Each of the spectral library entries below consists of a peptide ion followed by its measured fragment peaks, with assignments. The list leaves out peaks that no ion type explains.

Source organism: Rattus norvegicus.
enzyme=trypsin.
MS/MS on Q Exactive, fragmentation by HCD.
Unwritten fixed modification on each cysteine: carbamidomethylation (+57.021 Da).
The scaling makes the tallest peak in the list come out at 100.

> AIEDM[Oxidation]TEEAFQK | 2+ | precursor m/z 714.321
> 147.113 20 "y1",
> 157.134 100 "a2",
> 185.129 51 "b2",
> 231.099 6 "int(TE)",
> 257.162 5 "y2-H2O",
> 258.145 11 "y2-NH3",
> 275.172 11 "y2",
> 422.239 20 "y3",
> 493.276 19 "y4",
> 622.317 17 "y5",
> 751.363 12 "y6",
> 834.399 5 "y7-H2O",
> 852.406 17 "y7",
> 999.443 14 "y8",
> 1050.468 10 "y9-CH4SO",
> 1114.464 20 "y9",
> 1179.510 14 "y10-CH4SO",
> 1225.498 7 "y10-H2O",
> 1243.520 22 "y10"
Probability: 99%